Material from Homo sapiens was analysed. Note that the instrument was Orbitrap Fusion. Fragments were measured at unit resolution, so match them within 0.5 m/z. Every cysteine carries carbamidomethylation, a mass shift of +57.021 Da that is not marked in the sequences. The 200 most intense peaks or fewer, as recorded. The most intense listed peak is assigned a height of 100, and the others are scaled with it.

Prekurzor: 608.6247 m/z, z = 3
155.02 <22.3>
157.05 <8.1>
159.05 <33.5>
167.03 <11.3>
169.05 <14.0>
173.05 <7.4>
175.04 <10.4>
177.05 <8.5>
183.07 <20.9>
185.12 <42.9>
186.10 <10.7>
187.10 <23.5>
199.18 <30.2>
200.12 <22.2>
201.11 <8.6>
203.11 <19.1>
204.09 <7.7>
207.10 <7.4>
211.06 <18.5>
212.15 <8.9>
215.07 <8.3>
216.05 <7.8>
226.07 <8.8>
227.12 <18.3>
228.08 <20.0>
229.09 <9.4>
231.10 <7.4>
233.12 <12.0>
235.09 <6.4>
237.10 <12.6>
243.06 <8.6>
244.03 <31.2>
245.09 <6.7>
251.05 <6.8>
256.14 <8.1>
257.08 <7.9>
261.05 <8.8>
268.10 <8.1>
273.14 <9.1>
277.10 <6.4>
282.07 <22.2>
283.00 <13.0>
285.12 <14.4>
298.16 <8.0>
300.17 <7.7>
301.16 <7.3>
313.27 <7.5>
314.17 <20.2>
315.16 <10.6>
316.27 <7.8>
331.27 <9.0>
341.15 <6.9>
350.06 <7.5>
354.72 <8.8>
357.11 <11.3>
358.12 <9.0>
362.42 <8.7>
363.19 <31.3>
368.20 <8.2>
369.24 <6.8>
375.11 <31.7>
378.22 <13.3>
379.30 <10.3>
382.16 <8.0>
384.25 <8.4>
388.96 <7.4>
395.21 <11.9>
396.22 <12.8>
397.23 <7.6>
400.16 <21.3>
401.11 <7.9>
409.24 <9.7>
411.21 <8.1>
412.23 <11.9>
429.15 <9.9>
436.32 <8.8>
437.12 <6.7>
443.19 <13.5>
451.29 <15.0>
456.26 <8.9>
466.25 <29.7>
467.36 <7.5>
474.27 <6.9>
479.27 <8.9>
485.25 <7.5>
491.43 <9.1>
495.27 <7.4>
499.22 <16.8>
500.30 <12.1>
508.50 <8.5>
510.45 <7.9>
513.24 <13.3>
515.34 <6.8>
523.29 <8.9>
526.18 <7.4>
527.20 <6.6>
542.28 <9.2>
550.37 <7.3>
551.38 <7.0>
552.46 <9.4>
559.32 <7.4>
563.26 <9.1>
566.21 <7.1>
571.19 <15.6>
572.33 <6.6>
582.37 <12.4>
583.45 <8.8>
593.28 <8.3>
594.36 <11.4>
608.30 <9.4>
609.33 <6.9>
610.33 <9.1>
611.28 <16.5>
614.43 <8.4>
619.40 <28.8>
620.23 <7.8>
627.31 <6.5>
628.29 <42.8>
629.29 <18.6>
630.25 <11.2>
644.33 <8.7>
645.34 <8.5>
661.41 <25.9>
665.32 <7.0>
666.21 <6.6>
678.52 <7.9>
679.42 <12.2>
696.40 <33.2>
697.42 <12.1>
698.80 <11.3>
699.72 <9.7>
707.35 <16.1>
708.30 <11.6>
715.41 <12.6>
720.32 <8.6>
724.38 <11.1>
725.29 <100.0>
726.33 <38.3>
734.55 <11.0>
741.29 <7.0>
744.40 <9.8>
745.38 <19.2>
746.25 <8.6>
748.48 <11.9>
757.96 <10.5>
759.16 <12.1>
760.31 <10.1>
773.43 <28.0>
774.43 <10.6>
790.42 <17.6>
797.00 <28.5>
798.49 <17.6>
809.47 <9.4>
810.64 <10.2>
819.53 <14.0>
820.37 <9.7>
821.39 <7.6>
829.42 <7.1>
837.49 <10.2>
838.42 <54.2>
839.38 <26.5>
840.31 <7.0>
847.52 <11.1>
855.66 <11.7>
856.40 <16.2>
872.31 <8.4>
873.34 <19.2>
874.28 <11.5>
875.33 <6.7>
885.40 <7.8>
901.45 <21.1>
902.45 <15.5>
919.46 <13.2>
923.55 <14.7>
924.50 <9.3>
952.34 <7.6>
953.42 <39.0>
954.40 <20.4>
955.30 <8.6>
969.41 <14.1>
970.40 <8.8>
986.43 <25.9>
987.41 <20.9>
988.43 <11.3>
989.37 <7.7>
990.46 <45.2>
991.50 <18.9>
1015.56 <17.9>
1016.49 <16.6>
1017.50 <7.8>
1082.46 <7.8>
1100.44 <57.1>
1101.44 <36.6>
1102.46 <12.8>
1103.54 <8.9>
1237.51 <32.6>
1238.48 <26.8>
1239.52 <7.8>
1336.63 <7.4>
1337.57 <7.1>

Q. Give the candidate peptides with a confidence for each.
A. INEMVHFDLPGQEER[Label:13C(6)15N(4)] (very high, 99%)

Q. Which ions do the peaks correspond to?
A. y6+ 725.29; y9+ 1100.44; y7+ 838.42; y1+ 185.12; y5+ 628.29; y8+ 953.42; y6+ isotope 726.33; y9+ isotope 1101.44; y10+ 1237.51; y10++ 619.40; y10+ isotope 1238.48; y7+ isotope 839.38; b8+ 986.43; y8+ isotope 954.40; y2+ 314.17; b2+ 228.08; y5+ isotope 629.29; b2-NH3+ 211.06; y6-H2O+ or b6-NH3+ 707.35; y3+ 443.19; b3+ 357.11; b6+ 724.38; y12++ 734.55; b7++ 436.32; y11+ 1336.63; b9++ 550.37; y11+ isotope 1337.57; b11++ 627.31

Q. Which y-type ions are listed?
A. y1, y2, y3, y5, y6, y7, y8, y9, y10, y11 and y12.

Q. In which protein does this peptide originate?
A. ATPase family AAA domain-containing protein 3A (ATAD3A, Q9NVI7), residues 467 to 481.

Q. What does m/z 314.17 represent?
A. mz=314.17; ion=y2+; description=the last 2 residues (ER), charge 1+